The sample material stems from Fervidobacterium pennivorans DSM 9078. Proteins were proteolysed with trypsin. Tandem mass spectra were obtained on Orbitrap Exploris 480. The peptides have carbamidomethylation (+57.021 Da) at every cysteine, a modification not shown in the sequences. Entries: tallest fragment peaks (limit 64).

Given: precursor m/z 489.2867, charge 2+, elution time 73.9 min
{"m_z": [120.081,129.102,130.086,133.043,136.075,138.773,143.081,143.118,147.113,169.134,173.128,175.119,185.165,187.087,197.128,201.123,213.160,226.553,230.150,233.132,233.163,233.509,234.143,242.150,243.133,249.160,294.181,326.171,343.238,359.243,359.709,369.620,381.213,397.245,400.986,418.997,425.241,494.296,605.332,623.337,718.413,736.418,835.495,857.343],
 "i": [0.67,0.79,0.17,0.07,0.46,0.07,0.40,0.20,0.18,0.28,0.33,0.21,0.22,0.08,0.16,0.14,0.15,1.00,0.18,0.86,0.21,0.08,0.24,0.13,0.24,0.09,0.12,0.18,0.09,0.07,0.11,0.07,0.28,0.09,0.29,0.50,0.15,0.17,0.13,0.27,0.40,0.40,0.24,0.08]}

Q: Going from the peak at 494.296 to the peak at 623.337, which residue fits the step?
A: The gap comes to 129.041. The residue that fits is glutamate (E), residue mass 129.043.

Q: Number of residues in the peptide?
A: Residue count: 9.

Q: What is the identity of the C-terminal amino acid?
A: That is lysine (K).

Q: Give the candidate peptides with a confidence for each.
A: AAVLELFSK
Confidence in the match: 99%
Competing matches: none

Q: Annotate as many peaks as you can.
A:
120.081 F immonium
129.102 y1-H2O
130.086 y1-NH3
143.081 b2
147.113 y1
234.143 y2
242.150 b3
359.709 y6-H2O++
381.213 y3
494.296 y4
605.332 y5-H2O
623.337 y5
718.413 y6-H2O
736.418 y6
835.495 y7

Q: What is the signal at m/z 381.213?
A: It is y3 at m/z 381.213: the last 3 residues (FSK), charge 1+.

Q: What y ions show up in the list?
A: y1, y2, y3, y4, y5, y6 and y7.